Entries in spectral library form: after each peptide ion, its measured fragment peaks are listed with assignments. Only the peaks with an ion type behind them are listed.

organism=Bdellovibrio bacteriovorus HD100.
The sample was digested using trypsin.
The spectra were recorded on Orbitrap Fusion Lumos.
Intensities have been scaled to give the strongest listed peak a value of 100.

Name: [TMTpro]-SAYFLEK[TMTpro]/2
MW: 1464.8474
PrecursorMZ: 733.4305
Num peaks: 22
305.2139 42 intact tag
364.2520 9 a1
392.2464 47 b1
435.2884 9 a2
445.2720 11 b2-H2O
451.3205 100 y1
463.2832 43 b2
562.3542 10 y2-H2O
580.3619 48 y2
598.3478 24 a3
626.3470 68 b3
693.4471 44 y3
724.4261 7 parent-H2O++
745.4193 25 a4
773.4149 72 b4
840.5164 45 y4
858.5083 7 a5
886.4990 45 b5
987.5497 11 a6
1003.5788 28 y5
1015.5415 55 b6
1074.6096 19 y6
Match probability: 99%

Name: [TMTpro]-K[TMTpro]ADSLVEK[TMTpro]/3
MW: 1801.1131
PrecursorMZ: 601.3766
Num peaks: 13
305.2139 28 intact tag
369.2622 6 b1++
451.3201 68 y1
462.2957 36 b3++
505.8076 17 b4++
562.3511 36 b5++
580.3626 100 y2
676.4076 20 b7++
679.4305 77 y3
792.5140 36 y4
879.5490 19 y5
923.5850 5 b3
1222.7606 6 b6
Match probability: 99%

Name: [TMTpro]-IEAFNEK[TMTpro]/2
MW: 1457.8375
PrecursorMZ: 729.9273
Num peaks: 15
305.2137 83 intact tag
390.3043 43 a1
418.2982 100 b1
451.3195 81 y1
547.3427 62 b2
580.3647 32 y2
618.3799 49 b3
694.4072 42 y3
737.4552 23 a4
765.4489 53 b4
841.4764 45 y4
879.4912 31 b5
912.5121 37 y5
1008.5324 27 b6
1041.5562 63 y6
Match probability: 99%

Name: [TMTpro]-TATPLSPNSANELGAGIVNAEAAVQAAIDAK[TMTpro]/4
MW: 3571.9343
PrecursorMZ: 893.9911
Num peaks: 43
212.1026 6 PN internal
228.1340 3 VQ internal
244.0920 5 NE internal
271.1391 5 QAA internal
272.1233 3 AEA internal
281.1239 6 SPN-H2O internal
285.1551 3 VNA internal
299.1351 10 SPN internal
299.1702 8 AVQ internal
315.1296 5 ANE internal
357.1762 3 NEL internal
370.1746 5 PNSA internal
370.2076 4 AAVQ internal
386.1670 5 SPNS internal
406.2637 4 b1
414.1991 5 NELG internal
438.2641 4 y6-NH3++
451.3211 38 y1
477.2995 10 b2
484.2138 8 PNSAN internal
522.3579 49 y2
560.3374 6 y8++
578.3489 62 b3
613.2538 14 PNSANE internal
637.3847 68 y3
750.4692 39 y4
760.4919 6 a5
788.4845 51 b5
821.5057 33 y5
847.5213 8 a6
857.5082 17 b6-H2O
875.5159 100 b6
1002.5910 4 y7-H2O
1003.5758 8 y7-NH3
1020.6005 19 y7
1086.6123 8 b8
1119.6689 10 y8
1173.6527 5 b9
1190.7054 7 y9
1244.6821 11 b10
1261.7375 6 y10
1390.7843 4 y11
1487.7632 4 b12
Match probability: 99%

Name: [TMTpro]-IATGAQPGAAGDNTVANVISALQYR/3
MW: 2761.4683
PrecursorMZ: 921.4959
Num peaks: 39
155.0811 5 PG internal
175.1184 6 y1
226.1178 13 QP internal
285.1551 3 VAN internal
297.1544 9 AQP internal
305.2136 4 intact tag
338.1804 8 y2
354.1764 5 GAQP internal
388.1442 3 GDNT internal
390.3037 5 a1
418.2980 21 b1
466.2398 13 y3
469.2030 17 PGAAGD internal
489.3338 15 b2
579.3212 8 y4
590.3805 12 b3
647.4025 26 b4
650.3615 8 y5
690.4464 6 a5
718.4409 39 b5
737.3921 32 y6
818.5039 13 a6
846.4981 100 b6
850.4755 33 y7
949.5466 13 y8
958.9880 4 y19++
1000.5710 6 b8
1043.6112 3 a9
1063.5850 20 y9
1071.6058 10 b9
1134.6224 45 y10
1142.6433 9 b10
1233.6892 16 y11
1314.7040 3 b12
1334.7355 6 y12
1448.7864 5 y13
1620.8290 11 y15
1691.8689 3 y16
1692.8734 4 y16 isotope
Match probability: 99%